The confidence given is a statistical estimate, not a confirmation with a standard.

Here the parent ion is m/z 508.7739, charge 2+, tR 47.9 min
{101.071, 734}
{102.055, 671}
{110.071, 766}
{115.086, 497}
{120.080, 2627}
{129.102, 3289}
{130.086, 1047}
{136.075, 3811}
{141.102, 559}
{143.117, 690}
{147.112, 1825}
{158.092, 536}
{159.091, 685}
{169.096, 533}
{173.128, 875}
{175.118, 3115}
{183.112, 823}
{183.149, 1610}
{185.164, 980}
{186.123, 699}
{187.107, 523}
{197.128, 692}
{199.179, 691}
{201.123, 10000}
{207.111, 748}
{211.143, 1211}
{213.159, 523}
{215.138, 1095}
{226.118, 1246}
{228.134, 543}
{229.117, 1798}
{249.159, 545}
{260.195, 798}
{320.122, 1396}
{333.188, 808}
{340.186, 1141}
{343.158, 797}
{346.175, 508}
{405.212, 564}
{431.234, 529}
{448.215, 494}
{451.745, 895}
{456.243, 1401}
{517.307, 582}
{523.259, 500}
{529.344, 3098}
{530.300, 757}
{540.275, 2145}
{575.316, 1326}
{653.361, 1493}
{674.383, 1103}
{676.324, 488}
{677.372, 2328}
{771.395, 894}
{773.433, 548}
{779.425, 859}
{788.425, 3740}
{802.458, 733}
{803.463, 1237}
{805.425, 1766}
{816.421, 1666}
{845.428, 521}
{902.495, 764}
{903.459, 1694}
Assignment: LSYITTYR (0.99)
PTMs: none
Monoisotopic mass: 1015.5338 Da
Error: -0.6 ppm
Matched intensity: 32%
Bond coverage: 5 of 7
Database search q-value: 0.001
Precursor neutral mass: 1015.533 Da
Matched peaks: {"136.08": "imm Y", "158.09": "y_1-17", "173.13": "a_2", "175.12": "y_1", "183.11": "b_2-18", "201.12": "b_2", "346.18": "b_3-18", "540.28": "y_4", "653.36": "y_5", "816.42": "y_6", "903.46": "y_7"}

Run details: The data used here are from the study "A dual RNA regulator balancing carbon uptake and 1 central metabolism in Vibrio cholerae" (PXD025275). Taxonomy: Vibrio cholerae O1 biovar El Tor str. N16961. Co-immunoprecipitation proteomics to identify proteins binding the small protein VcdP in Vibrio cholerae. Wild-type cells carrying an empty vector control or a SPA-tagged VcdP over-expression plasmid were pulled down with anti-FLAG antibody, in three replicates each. Recorded for this sample: material: cell lysate immunoprecipitate; genotype: wild type with SPA-tagged vcdP over-expression plasmid; treatment: anti-FLAG pull-down; medium: LB; time: mid-log phase. Digestion enzyme: trypsin. Mass spectrometer Q Exactive Plus, fragmentation HCD.